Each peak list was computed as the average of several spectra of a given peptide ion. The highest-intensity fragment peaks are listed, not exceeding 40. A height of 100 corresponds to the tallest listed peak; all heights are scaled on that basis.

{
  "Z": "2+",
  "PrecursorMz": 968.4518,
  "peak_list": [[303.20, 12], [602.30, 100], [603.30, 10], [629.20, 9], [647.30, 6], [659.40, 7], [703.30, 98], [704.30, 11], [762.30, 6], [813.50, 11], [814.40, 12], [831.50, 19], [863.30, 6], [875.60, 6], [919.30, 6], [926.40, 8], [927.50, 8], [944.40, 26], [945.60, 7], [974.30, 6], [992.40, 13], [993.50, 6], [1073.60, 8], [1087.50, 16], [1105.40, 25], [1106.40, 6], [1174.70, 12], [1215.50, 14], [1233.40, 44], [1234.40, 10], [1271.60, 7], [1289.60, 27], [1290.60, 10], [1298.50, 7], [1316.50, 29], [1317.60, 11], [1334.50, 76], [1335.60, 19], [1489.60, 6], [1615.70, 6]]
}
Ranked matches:
  DALM[Oxidation]SIDTELQTPSDQR	99%
Modified residues: oxidation on M4 | Theoretical neutral mass: 1934.8891 Da | Explained intensity: 95% | Protein: Multifunctional protein ura1 (ura1, Q09794)
Labelled peaks:
303.20 y2
602.30 y5
703.30 y6
831.50 y7
944.40 y8
1073.60 y9
1174.70 y10
1289.60 y11
1489.60 y13
875.60 y15 2+
647.30 b6
762.30 b7
863.30 b8
992.40 b9
1105.40 b10
1233.40 b11
1334.50 b12
813.50 y7-H2O
814.40 y7-NH3
926.40 y8-H2O
1271.60 y11-H2O
629.20 b6-H2O
974.30 b9-H2O
1087.50 b10-H2O
1215.50 b11-H2O
1316.50 b12-H2O
1615.70 b15-H2O
603.30 y5 M+1
704.30 y6 M+1
945.60 y8 M+1
993.50 b9 M+1
1106.40 b10 M+1
1234.40 b11 M+1
1290.60 y11 M+1
1335.60 b12 M+1

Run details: The sample is from Schizosaccharomyces pombe. The peptide ions were fragmented by CID. Fragment masses are of low resolution, good to about 0.5 m/z.